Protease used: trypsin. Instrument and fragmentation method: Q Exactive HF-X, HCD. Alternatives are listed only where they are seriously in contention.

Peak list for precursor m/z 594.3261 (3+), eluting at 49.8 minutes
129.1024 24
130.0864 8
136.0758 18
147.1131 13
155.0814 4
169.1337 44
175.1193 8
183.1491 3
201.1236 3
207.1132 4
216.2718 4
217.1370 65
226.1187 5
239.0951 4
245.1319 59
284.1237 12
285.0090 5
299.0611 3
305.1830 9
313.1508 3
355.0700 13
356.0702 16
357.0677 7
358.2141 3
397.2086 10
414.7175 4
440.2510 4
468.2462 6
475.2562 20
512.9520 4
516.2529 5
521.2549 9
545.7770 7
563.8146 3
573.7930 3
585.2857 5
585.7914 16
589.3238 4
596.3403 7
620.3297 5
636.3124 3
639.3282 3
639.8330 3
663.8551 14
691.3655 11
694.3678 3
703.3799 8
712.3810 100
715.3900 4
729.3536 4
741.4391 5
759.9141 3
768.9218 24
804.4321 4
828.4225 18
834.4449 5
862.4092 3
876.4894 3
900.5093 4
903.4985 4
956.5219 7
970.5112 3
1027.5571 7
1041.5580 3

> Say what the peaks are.
* 147.1131 = y1 +K
* 305.1830 = y3 +GT
* 521.2549 = y5 +SE
* 620.3297 = y6 +V
* 691.3655 = y7 +A
* 828.4225 = y8 +H
* 414.7175 = y8^2
* 956.5219 = y9 +K
* 1027.5571 = y10 +A
* 663.8551 = y13^2 +GEL
* 712.3810 = y14^2 +P
* 475.2562 = y14^3
* 768.9218 = y15^2 +L
* 512.9520 = y15^3
* 834.4449 = y16^2 +M
* 245.1319 = b2 +LM
* 358.2141 = b3 +L
* 129.1024 = y1-H2O
* 130.0864 = y1-NH3
* 703.3799 = y14-H2O^2
* 759.9141 = y15-H2O^2
* 217.1370 = a2
* 155.0814 = internal-PG
* 284.1237 = internal-PGE
* 397.2086 = internal-LPGE
* 468.2462 = internal-PGELA
* 596.3403 = internal-PGELAK

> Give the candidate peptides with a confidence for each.
- LMLPGELAKHAVSEGTK: secure